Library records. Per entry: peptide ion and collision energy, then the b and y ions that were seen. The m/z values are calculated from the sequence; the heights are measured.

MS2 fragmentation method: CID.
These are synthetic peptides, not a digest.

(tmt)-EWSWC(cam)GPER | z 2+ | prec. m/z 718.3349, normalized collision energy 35
1) 229.622 (1) (y4 2+)
2) 359.213 (57) (b1)
3) 401.214 (7) (y3)
4) 402.677 (1) (y6 2+)
5) 458.236 (23) (y4)
6) 545.292 (30) (b2)
7) 618.266 (19) (y5)
8) 632.324 (40) (b3)
9) 804.346 (28) (y6)
10) 818.403 (33) (b4)
11) 891.378 (53) (y7)
12) 978.434 (57) (b5)
13) 1035.456 (48) (b6)
14) 1077.457 (100) (y8)
15) 1132.508 (2) (b7)
16) 1261.551 (50) (b8)

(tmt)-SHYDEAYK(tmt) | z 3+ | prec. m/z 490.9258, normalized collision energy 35
1) 227.634 (2) (b2 2+)
2) 270.173 (5) (y2 2+)
3) 309.166 (4) (b3 2+)
4) 317.202 (1) (b1)
5) 366.679 (55) (b4 2+)
6) 370.213 (1) (y4 2+)
7) 376.276 (48) (y1)
8) 427.727 (1) (y5 2+)
9) 431.201 (58) (b5 2+)
10) 454.261 (23) (b2)
11) 466.719 (100) (b6 2+)
12) 509.258 (3) (y6 2+)
13) 539.339 (76) (y2)
14) 548.251 (14) (b7 2+)
15) 610.376 (27) (y3)
16) 617.324 (7) (b3)
17) 732.351 (4) (b4)
18) 739.419 (12) (y4)
19) 854.446 (6) (y5)
20) 861.394 (1) (b5)
21) 932.431 (5) (b6)

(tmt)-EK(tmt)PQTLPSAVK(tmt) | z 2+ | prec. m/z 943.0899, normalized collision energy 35
1) 359.213 (6) (b1)
2) 376.276 (30) (y1)
3) 475.344 (15) (y2)
4) 521.818 (3) (b5 2+)
5) 546.381 (13) (y3)
6) 578.361 (11) (b6 2+)
7) 585.358 (2) (y9 2+)
8) 633.413 (3) (y4)
9) 670.403 (2) (b8 2+)
10) 705.922 (6) (b9 2+)
11) 716.471 (68) (b2)
12) 730.466 (100) (y5)
13) 755.456 (13) (b10 2+)
14) 763.987 (63) (y10 2+)
15) 843.550 (21) (y6)
16) 944.598 (1) (y7)
17) 1042.630 (18) (b5)
18) 1072.656 (4) (y8)
19) 1155.714 (57) (b6)
20) 1169.709 (74) (y9)
21) 1252.767 (3) (b7)
22) 1339.799 (7) (b8)
23) 1410.836 (10) (b9)
24) 1509.904 (24) (b10)
25) 1526.967 (9) (y10)

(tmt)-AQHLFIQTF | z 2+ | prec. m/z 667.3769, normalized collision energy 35
1) 267.134 (2) (y2)
2) 340.208 (11) (b4 2+)
3) 395.193 (6) (y3)
4) 413.742 (31) (b5 2+)
5) 429.266 (4) (b2)
6) 470.284 (33) (b6 2+)
7) 508.277 (4) (y4)
8) 534.314 (100) (b7 2+)
9) 566.325 (13) (b3)
10) 584.837 (43) (b8 2+)
11) 655.345 (4) (y5)
12) 679.409 (17) (b4)
13) 768.429 (2) (y6)
14) 826.477 (30) (b5)
15) 939.561 (44) (b6)
16) 1067.620 (4) (b7)

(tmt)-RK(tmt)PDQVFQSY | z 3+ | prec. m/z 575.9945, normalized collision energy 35
1) 182.081 (6) (y1)
2) 269.113 (9) (y2)
3) 372.268 (5) (b2 2+)
4) 386.271 (3) (b1)
5) 397.172 (1) (y3)
6) 478.308 (100) (b4 2+)
7) 542.337 (9) (b5 2+)
8) 544.240 (2) (y4)
9) 591.872 (9) (b6 2+)
10) 643.309 (2) (y5)
11) 665.406 (20) (b7 2+)
12) 729.435 (45) (b8 2+)
13) 771.367 (6) (y6)
14) 772.951 (19) (b9 2+)

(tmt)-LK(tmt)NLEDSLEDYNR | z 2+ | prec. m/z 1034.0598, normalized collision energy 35
1) 343.254 (2) (b1)
2) 452.225 (33) (y3)
3) 567.252 (15) (y4)
4) 586.358 (7) (b6 2+)
5) 686.416 (2) (b8 2+)
6) 696.295 (2) (y5)
7) 700.512 (6) (b2)
8) 750.937 (4) (b9 2+)
9) 808.451 (14) (b10 2+)
10) 809.379 (3) (y6)
11) 814.555 (9) (b3)
12) 862.936 (11) (y12 2+)
13) 889.982 (3) (b11 2+)
14) 896.411 (88) (y7)
15) 927.639 (6) (b4)
16) 947.004 (12) (b12 2+)
17) 1011.438 (18) (y8)
18) 1056.682 (13) (b5)
19) 1140.480 (5) (y9)
20) 1171.709 (100) (b6)
21) 1253.564 (6) (y10)
22) 1258.741 (3) (b7)
23) 1367.607 (10) (y11)
24) 1371.825 (3) (b8)
25) 1500.867 (16) (b9)
26) 1615.894 (51) (b10)
27) 1724.865 (2) (y12)
28) 1778.958 (1) (b11)
29) 1893.001 (9) (b12)

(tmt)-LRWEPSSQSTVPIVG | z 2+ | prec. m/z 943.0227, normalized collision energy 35
1) 343.254 (1) (b1)
2) 385.245 (13) (y4)
3) 484.313 (1) (y5)
4) 499.355 (2) (b2)
5) 607.330 (4) (b8 2+)
6) 650.846 (5) (b9 2+)
7) 685.435 (3) (b3)
8) 701.370 (42) (b10 2+)
9) 750.904 (100) (b11 2+)
10) 771.899 (1) (y14 2+)
11) 799.430 (22) (b12 2+)
12) 800.451 (2) (y8)
13) 814.477 (22) (b4)
14) 855.972 (78) (b13 2+)
15) 887.483 (1) (y9)
16) 905.507 (66) (b14 2+)
17) 911.530 (3) (b5)
18) 998.562 (2) (b6)
19) 1071.568 (5) (y11)
20) 1085.594 (2) (b7)
21) 1213.653 (5) (b8)
22) 1300.685 (3) (b9)
23) 1401.732 (5) (b10)
24) 1500.801 (64) (b11)

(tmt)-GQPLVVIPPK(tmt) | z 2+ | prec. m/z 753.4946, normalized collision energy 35
1) 287.192 (4) (b1)
2) 376.276 (36) (y1)
3) 415.250 (20) (b2)
4) 473.328 (8) (y2)
5) 512.303 (2) (b3)
6) 570.381 (100) (y3)
7) 625.387 (11) (b4)
8) 683.465 (19) (y4)
9) 724.456 (28) (b5)
10) 782.534 (9) (y5)
11) 823.524 (40) (b6)
12) 881.602 (4) (y6)
13) 936.608 (85) (b7)
14) 994.686 (1) (y7)
15) 1033.661 (1) (b8)
16) 1091.739 (15) (y8)

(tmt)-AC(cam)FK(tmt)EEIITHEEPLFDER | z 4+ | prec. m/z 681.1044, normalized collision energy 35
1) 304.162 (16) (y2)
2) 388.701 (1) (y6 2+)
3) 483.286 (1) (b4 2+)
4) 517.743 (2) (y8 2+)
5) 547.807 (3) (b5 2+)
6) 563.313 (5) (b10 3+)
7) 566.257 (2) (y4)
8) 586.273 (4) (y9 2+)
9) 606.327 (29) (b11 3+)
10) 612.328 (11) (b6 2+)
11) 636.796 (1) (y10 2+)
12) 649.341 (54) (b12 3+)
13) 668.870 (6) (b7 2+)
14) 719.387 (6) (b14 3+)
15) 725.412 (16) (b8 2+)
16) 749.880 (2) (y12 2+)
17) 754.393 (4) (y16 3+)
18) 768.410 (3) (b15 3+)
19) 776.394 (39) (y6)
20) 807.737 (100) (y17 3+)
21) 844.466 (2) (b10 2+)
22) 849.766 (3) (b17 3+)
23) 905.436 (6) (y7)
24) 908.987 (4) (b11 2+)
25) 973.508 (14) (b12 2+)
26) 1034.479 (5) (y8)

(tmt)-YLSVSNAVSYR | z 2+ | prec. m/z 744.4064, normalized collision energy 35
1) 338.182 (15) (y2)
2) 393.234 (71) (b1)
3) 425.214 (15) (y3)
4) 448.235 (4) (y8 2+)
5) 491.751 (4) (y9 2+)
6) 506.318 (54) (b2)
7) 524.283 (10) (y4)
8) 593.350 (58) (b3)
9) 595.320 (29) (y5)
10) 692.418 (44) (b4)
11) 709.363 (21) (y6)
12) 779.450 (23) (b5)
13) 796.395 (60) (y7)
14) 893.493 (23) (b6)
15) 895.463 (40) (y8)
16) 964.530 (69) (b7)
17) 982.495 (94) (y9)
18) 1063.599 (50) (b8)
19) 1095.579 (100) (y10)
20) 1150.631 (23) (b9)
21) 1313.694 (15) (b10)

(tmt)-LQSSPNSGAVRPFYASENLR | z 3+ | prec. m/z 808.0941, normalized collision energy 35
1) 288.203 (1) (y2)
2) 343.254 (17) (b1)
3) 402.246 (18) (y3)
4) 471.313 (19) (b2)
5) 531.289 (3) (y4)
6) 548.775 (3) (y9 2+)
7) 558.345 (13) (b3)
8) 618.321 (17) (y5)
9) 645.377 (29) (b4)
10) 663.870 (37) (b11 2+)
11) 676.359 (3) (y11 2+)
12) 689.358 (9) (y6)
13) 711.878 (4) (y12 2+)
14) 740.389 (4) (y13 2+)
15) 783.905 (8) (y14 2+)
16) 785.931 (12) (b13 2+)
17) 840.926 (1) (y15 2+)
18) 852.421 (12) (y7)
19) 856.473 (8) (b6)
20) 867.462 (18) (b14 2+)
21) 889.453 (23) (y16 2+)
22) 902.981 (26) (b15 2+)
23) 932.969 (17) (y17 2+)
24) 943.505 (12) (b7)
25) 946.497 (17) (b16 2+)
26) 976.485 (41) (y18 2+)
27) 999.489 (6) (y8)
28) 1000.526 (9) (b8)
29) 1011.018 (76) (b17 2+)
30) 1040.514 (90) (y19 2+)
31) 1068.040 (68) (b18 2+)
32) 1071.563 (14) (b9)
33) 1096.542 (100) (y9)
34) 1124.582 (46) (b19 2+)
35) 1170.632 (8) (b10)